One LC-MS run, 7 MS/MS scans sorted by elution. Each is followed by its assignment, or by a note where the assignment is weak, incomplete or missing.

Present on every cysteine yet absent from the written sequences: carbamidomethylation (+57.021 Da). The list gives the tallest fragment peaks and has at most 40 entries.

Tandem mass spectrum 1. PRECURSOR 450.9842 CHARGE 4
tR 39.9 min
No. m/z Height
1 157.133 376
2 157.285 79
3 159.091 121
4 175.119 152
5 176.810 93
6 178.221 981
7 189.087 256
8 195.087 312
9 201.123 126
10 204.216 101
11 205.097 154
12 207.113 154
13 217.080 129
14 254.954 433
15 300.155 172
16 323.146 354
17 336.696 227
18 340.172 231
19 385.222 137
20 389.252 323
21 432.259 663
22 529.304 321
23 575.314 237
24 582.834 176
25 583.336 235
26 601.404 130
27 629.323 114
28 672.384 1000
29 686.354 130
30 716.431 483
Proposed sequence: DTYAWHKQK[+114.0429]PTGVR
Confidence: tentative, 50%
Other contenders: DTYAWHK[+114.0429]QKPTGVR [tentative, 40%]
Measured neutral mass: 1799.908 Da
Marked peaks, assuming the first: 175.119 y1; 432.259 y4; 529.304 y5; 582.834 y9^2; 217.080 b2; 189.087 a2; 159.091 imm. W; 583.336 y9^2 13C

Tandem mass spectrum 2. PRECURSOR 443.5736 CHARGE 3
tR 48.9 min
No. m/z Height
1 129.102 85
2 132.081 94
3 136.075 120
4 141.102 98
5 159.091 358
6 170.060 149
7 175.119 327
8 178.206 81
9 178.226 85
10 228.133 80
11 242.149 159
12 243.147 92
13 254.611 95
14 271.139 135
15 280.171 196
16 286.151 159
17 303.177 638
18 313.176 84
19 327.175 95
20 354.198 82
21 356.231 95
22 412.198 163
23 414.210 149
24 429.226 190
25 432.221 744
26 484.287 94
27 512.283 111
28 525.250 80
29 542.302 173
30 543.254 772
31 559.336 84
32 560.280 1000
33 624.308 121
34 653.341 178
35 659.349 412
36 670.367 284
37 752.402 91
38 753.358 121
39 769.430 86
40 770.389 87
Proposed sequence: WK[+114.0429]LQVQEQR
Confidence: firm, 99%
Intensity explained: 77%
Measured neutral mass: 1327.699 Da
Marked peaks: 175.119 y1; 303.177 y2; 432.221 y3; 560.280 y4; 659.349 y5; 429.226 b2; 542.302 b3; 670.367 b4; 769.430 b5; 286.151 y2-17; 414.210 y3-18; 543.254 y4-17; 770.389 y6-17; 412.198 b2-17; 653.341 b4-17; 327.175 b4-17^2; 752.402 b5-17; 228.133 internal QV; 242.149 internal LQ; 356.231 internal K[+114.0429]L; 484.287 internal K[+114.0429]LQ; 159.091 imm. W

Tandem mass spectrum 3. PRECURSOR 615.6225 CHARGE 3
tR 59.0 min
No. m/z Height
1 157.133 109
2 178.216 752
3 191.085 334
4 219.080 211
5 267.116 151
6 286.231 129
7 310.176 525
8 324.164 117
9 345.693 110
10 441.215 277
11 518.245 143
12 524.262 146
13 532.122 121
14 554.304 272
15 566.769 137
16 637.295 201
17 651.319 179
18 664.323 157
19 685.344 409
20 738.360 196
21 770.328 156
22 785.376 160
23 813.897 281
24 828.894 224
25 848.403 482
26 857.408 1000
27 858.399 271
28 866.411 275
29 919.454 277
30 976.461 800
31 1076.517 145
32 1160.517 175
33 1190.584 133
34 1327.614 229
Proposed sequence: MSGK[+114.0429]HDVGAYMLMYK
Confidence: firm, 99%
Intensity explained: 67%
Measured neutral mass: 1843.846 Da
Marked peaks: 310.176 y2; 441.215 y3; 554.304 y4; 685.344 y5; 848.403 y6; 919.454 y7; 976.461 y8; 1327.614 y11; 664.323 y11^2; 785.376 y12^2; 813.897 y13^2; 857.408 y14^2; 219.080 b2; 518.245 b4; 770.328 b6; 1160.517 b10; 637.295 b5-18; 191.085 a2; 524.262 internal SGK[+114.0429]H

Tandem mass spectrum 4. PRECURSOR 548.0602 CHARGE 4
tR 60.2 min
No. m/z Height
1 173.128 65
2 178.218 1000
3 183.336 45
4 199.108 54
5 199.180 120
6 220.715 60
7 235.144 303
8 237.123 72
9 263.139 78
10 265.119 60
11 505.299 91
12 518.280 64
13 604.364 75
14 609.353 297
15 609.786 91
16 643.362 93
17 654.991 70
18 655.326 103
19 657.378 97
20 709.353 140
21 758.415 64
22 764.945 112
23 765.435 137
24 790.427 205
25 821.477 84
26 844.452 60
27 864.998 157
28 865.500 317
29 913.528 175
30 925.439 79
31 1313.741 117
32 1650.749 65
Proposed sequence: VYTPSISKPLAK[+114.0429]GEVSGLTK
Confidence: good, 90%
Intensity explained: 46%
Measured neutral mass: 2188.212 Da
Marked peaks: 505.299 y5; 604.364 y6; 790.427 y8; 1313.741 y12; 657.378 y12^2; 764.945 y14^2; 821.477 y15^2; 864.998 y16^2; 913.528 y17^2; 609.353 y17^3; 263.139 b2; 235.144 a2; 865.500 y16^2 13C

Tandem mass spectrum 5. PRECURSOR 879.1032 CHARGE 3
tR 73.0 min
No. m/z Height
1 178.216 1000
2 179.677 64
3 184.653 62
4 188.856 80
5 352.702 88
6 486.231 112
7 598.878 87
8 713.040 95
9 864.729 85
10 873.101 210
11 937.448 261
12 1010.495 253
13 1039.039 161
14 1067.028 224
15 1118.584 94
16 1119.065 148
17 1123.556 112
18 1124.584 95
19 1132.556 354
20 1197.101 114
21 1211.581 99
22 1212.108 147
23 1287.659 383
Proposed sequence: QNFLLFDMTTHPVTNTTEK[+114.0429]QR
Confidence: good, 90%
Intensity explained: 35%
Measured neutral mass: 2634.288 Da
Marked peaks: 1287.659 y10; 1010.495 y16^2; 1067.028 y17^2; 1123.556 y18^2; 1197.101 y19^2; 1211.581 b10; 486.231 b4-17; 873.101 p-18^3

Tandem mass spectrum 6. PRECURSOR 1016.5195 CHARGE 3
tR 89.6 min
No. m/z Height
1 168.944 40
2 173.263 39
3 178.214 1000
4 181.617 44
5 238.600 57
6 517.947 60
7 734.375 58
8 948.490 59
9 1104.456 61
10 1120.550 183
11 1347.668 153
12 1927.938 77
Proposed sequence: LDPPEDK[+114.0429]TITTLYVGGLGDTITETDLR
Confidence: tentative, 60%
Measured neutral mass: 3046.537 Da
Marked peaks: 734.375 y6; 948.490 y8; 1120.550 y10; 1347.668 y13

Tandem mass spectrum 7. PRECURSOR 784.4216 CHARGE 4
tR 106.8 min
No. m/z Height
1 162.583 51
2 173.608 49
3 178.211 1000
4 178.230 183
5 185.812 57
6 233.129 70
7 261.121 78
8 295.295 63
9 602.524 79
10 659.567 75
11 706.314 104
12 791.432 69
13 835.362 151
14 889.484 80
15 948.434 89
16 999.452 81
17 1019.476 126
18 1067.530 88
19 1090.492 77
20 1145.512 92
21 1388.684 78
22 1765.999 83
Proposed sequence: AVMSNLSAHGVK[+114.0429]LVLPSLLAALEEESWR
Confidence: tentative, 60%
Measured neutral mass: 3133.657 Da
Marked peaks: 706.314 y5; 835.362 y6; 948.434 y7; 1019.476 y8; 1067.530 b11

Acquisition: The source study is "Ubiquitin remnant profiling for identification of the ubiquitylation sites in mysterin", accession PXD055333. Source organism: Homo sapiens. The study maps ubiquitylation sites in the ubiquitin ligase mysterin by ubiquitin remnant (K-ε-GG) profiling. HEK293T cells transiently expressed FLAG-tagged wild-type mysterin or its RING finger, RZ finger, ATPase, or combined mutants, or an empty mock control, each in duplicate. Sample details: strain: HEK293T; material: cells; genotype: mysterin RING finger mutant (H4014N) overexpression; extract: K-ε-GG ubiquitin remnant peptide enrichment. enzyme=trypsin. Fragmentation: HCD; instrument: Orbitrap Fusion Lumos.